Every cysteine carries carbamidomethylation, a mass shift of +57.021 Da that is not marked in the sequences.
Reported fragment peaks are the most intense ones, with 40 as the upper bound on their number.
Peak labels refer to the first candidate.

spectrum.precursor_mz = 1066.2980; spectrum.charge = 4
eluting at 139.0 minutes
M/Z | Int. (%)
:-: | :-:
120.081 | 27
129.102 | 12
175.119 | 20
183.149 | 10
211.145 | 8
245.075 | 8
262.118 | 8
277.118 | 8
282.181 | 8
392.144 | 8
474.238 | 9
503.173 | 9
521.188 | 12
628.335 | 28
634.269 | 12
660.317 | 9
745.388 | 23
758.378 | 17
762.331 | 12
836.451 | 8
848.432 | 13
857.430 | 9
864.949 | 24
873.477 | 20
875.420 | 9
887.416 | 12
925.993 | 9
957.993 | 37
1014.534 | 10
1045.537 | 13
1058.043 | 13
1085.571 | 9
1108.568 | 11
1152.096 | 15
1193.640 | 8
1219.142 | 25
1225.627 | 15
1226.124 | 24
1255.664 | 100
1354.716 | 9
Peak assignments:
175.119: y1
745.388: y7
873.477: y8
1045.537: y10
1255.664: y12
628.335: y12++
1354.716: y13
836.451: y16++
864.949: y17++
957.993: y18++
1014.534: y19++
1058.043: y20++
1108.568: y21++
1152.096: y22++
1225.627: y23++
245.075: b2
392.144: b3
521.188: b4
634.269: b5
762.331: b6
875.420: b7
857.430: b15++
925.993: y18-CH4SO++
503.173: b4-H2O
848.432: b15-H2O++
183.149: internal-PL-CO
211.145: internal-PL
277.118: internal-FE
282.181: internal-PLA
120.081: immonium F
1226.124: y23++ isotope
Call: EDFELQLNKPLALDSVFSTSLWGGM[+15.9949]LVPIGDKPSSIADR
Reliability: secure
Chemical formula: C191H301N47O61S | Precursor error: +0.3 ppm | Backbone bonds with an ion: 21 of 38 | From protein: Sorting and assembly machinery component 50 homolog (Samm50, Q8BGH2)

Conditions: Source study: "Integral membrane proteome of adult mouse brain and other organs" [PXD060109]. In terms of species, the sample is from Mus musculus. Conditions of this sample: genotype: wild type; material: heart; extract: integral membrane fraction (carbonate-extracted); time: adult. The peptides come from proteins digested with trypsin.